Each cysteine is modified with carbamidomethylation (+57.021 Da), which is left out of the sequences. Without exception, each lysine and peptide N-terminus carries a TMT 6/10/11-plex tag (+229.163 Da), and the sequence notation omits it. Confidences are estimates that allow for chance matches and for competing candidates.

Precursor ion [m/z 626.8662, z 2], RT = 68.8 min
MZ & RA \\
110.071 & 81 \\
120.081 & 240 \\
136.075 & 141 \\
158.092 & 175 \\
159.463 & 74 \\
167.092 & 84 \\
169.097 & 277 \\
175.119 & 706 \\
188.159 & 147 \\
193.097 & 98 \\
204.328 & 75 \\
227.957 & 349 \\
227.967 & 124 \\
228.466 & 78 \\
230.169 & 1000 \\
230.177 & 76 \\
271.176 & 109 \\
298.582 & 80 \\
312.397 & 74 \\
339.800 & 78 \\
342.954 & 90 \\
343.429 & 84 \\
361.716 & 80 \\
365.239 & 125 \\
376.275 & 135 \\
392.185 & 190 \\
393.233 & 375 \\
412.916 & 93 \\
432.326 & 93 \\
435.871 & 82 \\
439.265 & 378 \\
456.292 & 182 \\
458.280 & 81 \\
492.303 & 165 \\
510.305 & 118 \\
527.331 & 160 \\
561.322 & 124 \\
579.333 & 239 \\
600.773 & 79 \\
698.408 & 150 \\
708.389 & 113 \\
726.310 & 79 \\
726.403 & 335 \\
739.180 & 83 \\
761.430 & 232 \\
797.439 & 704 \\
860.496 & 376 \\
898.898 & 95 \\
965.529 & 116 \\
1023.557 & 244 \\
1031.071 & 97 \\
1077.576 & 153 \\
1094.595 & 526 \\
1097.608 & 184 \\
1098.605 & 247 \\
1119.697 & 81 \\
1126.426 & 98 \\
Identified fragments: y1 +R = 175.12; y4 +PAL = 456.29; y5 +A = 527.33; y7 +SF = 761.43; y8 +V = 860.50; b1 +Y = 393.23; b2 +V = 492.30; b3 +S = 579.33; b4 +F = 726.40; b5 +A = 797.44; b7 +PA = 965.53; y1-NH3 = 158.09; y2-NH3 = 271.18; y4-NH3 = 439.27; y5-NH3 = 510.31; b3-H2O = 561.32; b4-H2O = 708.39; a1 = 365.24; a4 = 698.41; int AP = 169.10; immonium F = 120.08; immonium Y = 136.08; intact tag = 230.17
Sequence: YVSFAPALR (confident, 99%)
Mods: only the fixed ones
Theoretical neutral mass: 1251.7178 Da
Precursor error: -0.0 ppm
Intensity explained: 60%
Bonds covered: 7 of 8
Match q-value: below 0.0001
Protein match: THO complex subunit 5 (thoc5, Q9W1F4)
Location: 169-177
Taxon: Drosophila melanogaster
Neutral mass: 1251.718 Da
Order not shown by the fragments: P6-A7

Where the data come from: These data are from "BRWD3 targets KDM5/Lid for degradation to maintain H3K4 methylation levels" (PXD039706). Sampled organism(s): Drosophila melanogaster. Recorded for this sample: material: embryos; time: 18-24 h after egg laying; extract: anti-HA immunoprecipitation; mixed conditions: BRWD3-HA IP and Oregon-R control IP, 3 replicates each. Proteins were cut into peptides with trypsin. Spectra were recorded on Orbitrap Fusion using HCD fragmentation.